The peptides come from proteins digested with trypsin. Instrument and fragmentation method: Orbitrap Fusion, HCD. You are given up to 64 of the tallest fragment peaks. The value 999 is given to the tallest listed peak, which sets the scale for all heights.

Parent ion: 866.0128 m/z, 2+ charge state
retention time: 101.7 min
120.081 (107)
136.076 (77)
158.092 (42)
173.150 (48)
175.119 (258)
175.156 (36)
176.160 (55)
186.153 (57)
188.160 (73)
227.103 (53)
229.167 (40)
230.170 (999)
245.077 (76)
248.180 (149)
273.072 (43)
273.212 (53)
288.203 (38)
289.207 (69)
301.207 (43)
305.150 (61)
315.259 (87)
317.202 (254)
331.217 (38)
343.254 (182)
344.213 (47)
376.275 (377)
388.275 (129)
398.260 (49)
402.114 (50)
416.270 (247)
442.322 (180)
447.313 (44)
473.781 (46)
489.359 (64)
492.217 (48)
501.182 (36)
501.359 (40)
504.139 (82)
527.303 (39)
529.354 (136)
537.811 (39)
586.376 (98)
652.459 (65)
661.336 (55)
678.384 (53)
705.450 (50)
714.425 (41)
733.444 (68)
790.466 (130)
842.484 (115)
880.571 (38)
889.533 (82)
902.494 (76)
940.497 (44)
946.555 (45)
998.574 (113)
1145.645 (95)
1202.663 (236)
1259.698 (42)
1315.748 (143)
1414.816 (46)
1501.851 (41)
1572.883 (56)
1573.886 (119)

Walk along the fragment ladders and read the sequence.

The precursor at m/z 866.0128 with charge 2+ has a neutral mass of 1730.011 Da.

Reading from the C-terminal end, the y series starts at water plus a proton (19.018):
y1 175.119: +156.101 = R
y? 714.425: +539.306 = unidentified residues
y? 842.484: +128.059 = a mass that would fit Q, or A + G
y? 998.574: +156.090 = a mass that would fit R, or G + V
y? 1202.663: +204.089 = a mass that would fit F + G
y? 1315.748: +113.085 = L/I
y? 1414.816: +99.068 = V
Spacing between the final y ion and MH+: 316.20 = S with the terminal +229.16

b ladder, starting at 1.007 for a proton, read from the N-terminus:
b1 317.202: +316.195 = S with the terminal +229.16
b2 416.270: +99.068 = V
b3 529.354: +113.084 = L/I
b4 586.376: +57.022 = G
b5 733.444: +147.068 = F
b6 790.466: +57.022 = G
b7 889.533: +99.067 = V
b8 946.555: +57.022 = G
b? 1145.645: +199.090 = a mass that would fit A + Q
b? 1259.698: +114.053 = N

Across the two ladders, b 946.555 to the complement of y 714.425: 71.05 = A
Across the two ladders, b 1145.645 to the complement of y 714.425: 128.04 = a mass that would fit Q, or A + G
Across the two ladders, b 1259.698 to the complement of y 175.119: 297.21 = unidentified residues

Putting the steps together: (+229.16)-SVLGFGVGA<128.04>N<297.21>R. This is not a full sequence. L is written for L/I.

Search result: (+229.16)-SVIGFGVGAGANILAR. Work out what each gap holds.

128.04 Da is GA, whose residues add up to 128.059.
297.21 Da is ILA, whose residues add up to 297.205.
Total: 1730.004 Da calculated, 1730.011 Da from the precursor.

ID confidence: 0.99
Ions assigned: 175.119: y1, 714.425: y7, 842.484: y9, 998.574: y11, 1202.663: y13, 1315.748: y14, 1414.816: y15, 317.202: b1, 416.270: b2, 529.354: b3, 586.376: b4, 733.444: b5, 790.466: b6, 889.533: b7, 946.555: b8, 1145.645: b11, 1259.698: b12, 158.092: y1-NH3, 398.260: b2-H2O, 289.207: a1, 388.275: a2, 501.359: a3, 705.450: a5, 120.081: imm F, 230.170: whole tag